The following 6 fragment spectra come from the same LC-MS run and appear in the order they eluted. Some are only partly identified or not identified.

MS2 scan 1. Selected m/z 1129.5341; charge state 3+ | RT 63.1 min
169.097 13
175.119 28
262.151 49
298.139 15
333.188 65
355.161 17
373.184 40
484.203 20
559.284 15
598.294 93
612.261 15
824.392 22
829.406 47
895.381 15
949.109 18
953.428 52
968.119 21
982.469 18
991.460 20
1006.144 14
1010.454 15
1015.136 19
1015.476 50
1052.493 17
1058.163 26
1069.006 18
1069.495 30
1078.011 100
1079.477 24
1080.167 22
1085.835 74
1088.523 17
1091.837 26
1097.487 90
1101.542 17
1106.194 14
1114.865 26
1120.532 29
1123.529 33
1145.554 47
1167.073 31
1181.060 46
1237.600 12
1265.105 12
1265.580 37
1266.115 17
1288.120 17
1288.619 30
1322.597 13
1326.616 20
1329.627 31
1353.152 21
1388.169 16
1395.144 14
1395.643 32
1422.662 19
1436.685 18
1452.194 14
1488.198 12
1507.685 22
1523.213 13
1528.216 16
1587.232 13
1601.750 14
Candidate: RSEPQPEEGSPAGGQKGGAPAE[Dehydrated]GEGAAETLPEASR
Assignment confidence: unlikely
Not ruled out: RSEPQPEEGSPAGGQKGGAPAEGE[Dehydrated]GAAETLPEASR, unlikely
Peak annotations, taking the likeliest candidate:
- b5, 598.294
- b10, 1097.487
- y3, 333.188
- b8, 953.428
- y2, 262.151
- y25^2, 1145.554
- b3, 373.184
- b12, 1265.580
- precursor-18^3, 1123.529
- y30^2 iso1, 1395.643
- a10, 1069.495
- y1, 175.119
- b10-18, 1079.477
- b7, 824.392
- b15, 1507.685
- int QPEE, 484.203
- int EPQ, 355.161
- y24-17^2, 1088.523
- y11, 1101.542
- int PEA, 298.139
- y5, 559.284
- b9, 1010.454
- y30^2, 1395.144
- b13, 1322.597

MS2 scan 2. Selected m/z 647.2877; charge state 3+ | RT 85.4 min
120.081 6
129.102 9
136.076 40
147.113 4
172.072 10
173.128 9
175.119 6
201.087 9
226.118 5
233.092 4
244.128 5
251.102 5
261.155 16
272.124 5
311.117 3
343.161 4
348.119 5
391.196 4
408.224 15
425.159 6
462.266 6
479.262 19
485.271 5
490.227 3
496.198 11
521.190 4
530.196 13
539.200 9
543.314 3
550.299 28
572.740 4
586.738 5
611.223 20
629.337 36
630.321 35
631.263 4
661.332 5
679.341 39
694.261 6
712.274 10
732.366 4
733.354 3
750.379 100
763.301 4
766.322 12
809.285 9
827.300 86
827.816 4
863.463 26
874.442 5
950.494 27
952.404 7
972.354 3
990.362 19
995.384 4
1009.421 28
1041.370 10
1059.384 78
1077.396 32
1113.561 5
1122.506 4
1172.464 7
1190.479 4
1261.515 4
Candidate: [Acetyl]-HMNADTDYSIAEAAFNK
Assignment confidence: unlikely
Peak annotations:
- y7, 750.379
- b7, 827.300
- b9-18, 1059.384
- imm(Y), 136.076
- y6, 679.341
- b9, 1077.396
- y5, 550.299
- y9, 950.494
- y8, 863.463
- b5, 611.223
- b8, 990.362
- y4, 479.262
- y2, 261.155
- y3, 408.224
- b9-18^2, 530.196
- b4, 496.198
- b6, 712.274
- y1-18, 129.102
- b9^2, 539.200
- int AE, 201.087
- b7-18, 809.285
- b10-18, 1172.464
- imm(F), 120.081
- b6-18, 694.261
- b3, 425.159
- int YS, 251.102
- y10, 1113.561
- y2-17, 244.128
- b10-18^2, 586.738
- y6-18, 661.332
- int AEA, 272.124
- int YS-18, 233.092
- int AEAA, 343.161
- b11, 1261.515
- y3-17, 391.196
- b10, 1190.479
- y7-18, 732.366
- y1, 147.113
- b11^2, 631.263
- y7-17, 733.354
- b2, 311.117
- b8-18, 972.354

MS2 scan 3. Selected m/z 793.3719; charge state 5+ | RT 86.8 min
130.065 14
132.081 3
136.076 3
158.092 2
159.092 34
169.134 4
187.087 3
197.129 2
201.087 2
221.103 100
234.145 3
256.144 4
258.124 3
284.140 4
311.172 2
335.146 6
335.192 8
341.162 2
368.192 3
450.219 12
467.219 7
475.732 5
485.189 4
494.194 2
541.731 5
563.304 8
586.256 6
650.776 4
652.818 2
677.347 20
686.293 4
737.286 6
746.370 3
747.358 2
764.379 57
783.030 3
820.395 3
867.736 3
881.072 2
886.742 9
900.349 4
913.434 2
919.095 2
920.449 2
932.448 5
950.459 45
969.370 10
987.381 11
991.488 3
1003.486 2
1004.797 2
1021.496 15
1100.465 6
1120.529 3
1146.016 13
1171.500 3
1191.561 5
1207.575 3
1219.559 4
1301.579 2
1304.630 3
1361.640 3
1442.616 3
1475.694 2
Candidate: MNADTDYSIAEAAFNK[Acetyl]GETAMTINGPWAWSNIDTSK
Assignment confidence: probable
Not ruled out: [Acetyl]-MNADTDYSIAEAAFNKGETAMTINGPWAWSNIDTSK, unlikely
Chemical formula: C172H256N44O60S2
Error: +11.5 ppm
Share of listed intensity explained: 43%
Peak annotations, taking the likeliest candidate:
- y7, 764.379
- y8, 950.459
- y6, 677.347
- y9, 1021.496
- y4, 450.219
- y5, 563.304
- y3, 335.192
- y8-17^2, 467.219
- y8-18, 932.448
- y8^2, 475.732
- int PW-28, 256.144
- int PW, 284.140
- y7-18, 746.370
- y2, 234.145
- y10, 1207.575
- int WA, 258.124
- imm(Y), 136.076
- y12, 1361.640
- y11, 1304.630
- y7-17, 747.358
- y11^2, 652.818
- int AE, 201.087
- int GPW, 341.162
- y13, 1475.694
- y9-18, 1003.486
- b24^2, 1301.579

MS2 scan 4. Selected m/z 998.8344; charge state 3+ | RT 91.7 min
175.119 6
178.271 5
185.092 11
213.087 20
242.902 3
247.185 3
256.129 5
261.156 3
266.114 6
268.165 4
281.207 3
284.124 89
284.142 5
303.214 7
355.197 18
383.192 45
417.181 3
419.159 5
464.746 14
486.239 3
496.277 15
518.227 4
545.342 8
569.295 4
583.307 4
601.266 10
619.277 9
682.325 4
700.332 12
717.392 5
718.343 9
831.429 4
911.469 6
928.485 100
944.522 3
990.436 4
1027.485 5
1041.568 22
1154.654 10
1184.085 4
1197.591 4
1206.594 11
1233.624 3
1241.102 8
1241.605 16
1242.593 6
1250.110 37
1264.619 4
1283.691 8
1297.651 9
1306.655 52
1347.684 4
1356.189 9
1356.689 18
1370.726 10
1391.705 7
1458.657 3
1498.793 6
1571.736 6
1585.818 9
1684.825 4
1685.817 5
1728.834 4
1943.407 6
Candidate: DPAVISKSPSMAQD[Dehydrated]SGASELLPNGDLEKR
Assignment confidence: unlikely
Not ruled out: DPAVISKS[Dehydrated]PSMAQDSGASELLPNGDLEKR, unlikely; DPAVISKSPS[Dehydrated]MAQDSGASELLPNGDLEKR, unlikely
Peak annotations, taking the likeliest candidate:
- y8, 928.485
- b3, 284.124
- y25^2, 1306.655
- b4, 383.192
- y24^2, 1250.110
- y9, 1041.568
- b2, 213.087
- y26^2 iso1, 1356.689
- a4, 355.197
- y24-17^2, 1241.605
- b5, 496.277
- y8^2, 464.746
- y23^2, 1206.594
- a2, 185.092
- y12, 1370.726
- y10, 1154.654
- y15, 1585.818
- y25-18^2, 1297.651
- y26^2, 1356.189
- y24-18^2, 1241.102
- y11, 1283.691
- y4, 545.342
- y2, 303.214
- y27^2, 1391.705
- y1, 175.119
- y14, 1498.793
- b3-18, 266.114
- a3, 256.129
- y6, 717.392
- y26-17^2, 1347.684
- y23-18^2, 1197.591
- int PAV, 268.165
- b6, 583.307
- y7, 831.429

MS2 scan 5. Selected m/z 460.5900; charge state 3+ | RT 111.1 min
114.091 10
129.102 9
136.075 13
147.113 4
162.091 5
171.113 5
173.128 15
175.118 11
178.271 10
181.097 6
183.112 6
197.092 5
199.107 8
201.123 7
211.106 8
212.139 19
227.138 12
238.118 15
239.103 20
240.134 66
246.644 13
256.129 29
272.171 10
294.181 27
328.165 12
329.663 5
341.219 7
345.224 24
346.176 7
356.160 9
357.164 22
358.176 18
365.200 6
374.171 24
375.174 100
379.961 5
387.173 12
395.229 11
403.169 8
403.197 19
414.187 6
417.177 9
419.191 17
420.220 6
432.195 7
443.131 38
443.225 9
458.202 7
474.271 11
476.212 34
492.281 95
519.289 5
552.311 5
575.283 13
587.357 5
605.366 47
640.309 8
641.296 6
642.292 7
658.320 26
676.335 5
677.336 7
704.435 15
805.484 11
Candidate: [Acetyl]-VNYGVTVLPTFK
Assignment confidence: probable
Chemical formula: C66H102N14O18
Error: -1.1 ppm
Share of listed intensity explained: 49%
Peak annotations:
- y4, 492.281
- y5, 605.366
- b4, 476.212
- b2, 256.129
- y2, 294.181
- b6-18, 658.320
- b2-17, 239.103
- b3, 419.191
- y6, 704.435
- b2-18, 238.118
- int VT-28, 173.128
- b5, 575.283
- imm(Y), 136.075
- y4^2, 246.644
- int PTF-18, 328.165
- y3, 395.229
- y7, 805.484
- y4-18, 474.271
- a1, 114.091
- y1-18, 129.102
- int PT, 199.107
- int PTF, 346.176
- int VT, 201.123
- b4-18, 458.202
- int VT-18, 183.112
- int PT-18, 181.097
- int PT-28, 171.113
- b6, 676.335
- y5-18, 587.357
- y1, 147.113

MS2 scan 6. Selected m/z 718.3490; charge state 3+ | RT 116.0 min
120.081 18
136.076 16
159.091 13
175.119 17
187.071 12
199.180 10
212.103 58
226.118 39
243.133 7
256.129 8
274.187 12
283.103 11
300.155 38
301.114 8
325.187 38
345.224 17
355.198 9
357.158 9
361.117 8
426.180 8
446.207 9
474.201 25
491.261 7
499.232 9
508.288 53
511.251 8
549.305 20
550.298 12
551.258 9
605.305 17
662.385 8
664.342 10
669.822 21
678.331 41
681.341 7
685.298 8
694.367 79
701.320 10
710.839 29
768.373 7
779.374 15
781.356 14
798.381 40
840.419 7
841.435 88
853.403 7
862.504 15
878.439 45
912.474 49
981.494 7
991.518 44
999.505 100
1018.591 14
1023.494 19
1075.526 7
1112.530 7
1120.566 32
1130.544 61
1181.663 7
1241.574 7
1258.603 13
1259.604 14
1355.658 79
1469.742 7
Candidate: no confident match

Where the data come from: The sample was prepared from Homo sapiens. Cross-linking mass spectrometry of recombinant DNMT3A1 (residues 1-427) bound to H3Kc36me2-modified nucleosomes, to map the interfaces between the methyltransferase and the nucleosome. All runs come from one cross-linked complex and are repeat injections or replicates, with no condition groups. Conditions of this sample: material: recombinant DNMT3A1 (1-427) in complex with H3Kc36me2 nucleosomes; treatment: EDC/sulfo-NHS cross-linking; extract: gel bands above DNMT3A1 1-427, tryptic digest. The proteins had been digested by trypsin. For these measurements the instrument was Orbitrap Fusion Lumos.